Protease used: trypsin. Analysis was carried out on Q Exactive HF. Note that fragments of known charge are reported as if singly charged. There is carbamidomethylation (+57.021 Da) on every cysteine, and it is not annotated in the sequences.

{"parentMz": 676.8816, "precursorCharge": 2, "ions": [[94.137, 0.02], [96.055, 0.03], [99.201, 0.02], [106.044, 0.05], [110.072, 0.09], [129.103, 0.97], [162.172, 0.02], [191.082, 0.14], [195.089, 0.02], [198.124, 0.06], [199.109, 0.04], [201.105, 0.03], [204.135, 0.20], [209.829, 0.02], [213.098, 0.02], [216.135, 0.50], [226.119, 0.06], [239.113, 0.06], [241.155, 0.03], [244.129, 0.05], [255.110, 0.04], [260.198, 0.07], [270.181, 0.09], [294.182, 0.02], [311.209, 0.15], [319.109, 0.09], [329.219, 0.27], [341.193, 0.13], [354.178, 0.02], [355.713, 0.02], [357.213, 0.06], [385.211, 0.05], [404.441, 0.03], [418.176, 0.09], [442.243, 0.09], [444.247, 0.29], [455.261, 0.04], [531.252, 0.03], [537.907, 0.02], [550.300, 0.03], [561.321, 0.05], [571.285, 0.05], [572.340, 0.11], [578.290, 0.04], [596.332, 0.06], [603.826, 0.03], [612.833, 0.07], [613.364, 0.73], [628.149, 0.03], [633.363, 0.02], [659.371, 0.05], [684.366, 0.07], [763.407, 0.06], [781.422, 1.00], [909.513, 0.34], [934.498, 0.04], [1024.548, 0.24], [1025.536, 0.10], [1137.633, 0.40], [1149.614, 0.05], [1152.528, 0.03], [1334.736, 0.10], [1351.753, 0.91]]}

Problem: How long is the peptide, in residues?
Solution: Residues: 12.

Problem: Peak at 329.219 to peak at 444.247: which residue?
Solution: The difference is 115.028, which corresponds to aspartate (D), residue mass 115.027.

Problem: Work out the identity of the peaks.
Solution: 110.072 immonium H | 129.103 y1-H2O | 195.089 int(HG) | 198.124 b2-H2O | 199.109 b2-NH3 | 204.135 y2 | 216.135 b2 | 239.113 int(TH) | 244.129 int(DK) | 311.209 b3-H2O | 329.219 b3 | 341.193 y3 | 357.213 int(KLD) | 442.243 y4 | 444.247 b4 | 455.261 y8++ | 571.285 y5 | 572.340 b5 | 578.290 int(PLETH) | 603.826 b11++ | 633.363 y11++ | 684.366 y6 | 763.407 y7-H2O | 781.422 y7 | 909.513 y8 | 1024.548 y9 | 1137.633 y10 | 1149.614 b10

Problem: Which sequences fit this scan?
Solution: SKLDKPLETHGK
How sure: 0.99
Could also be: -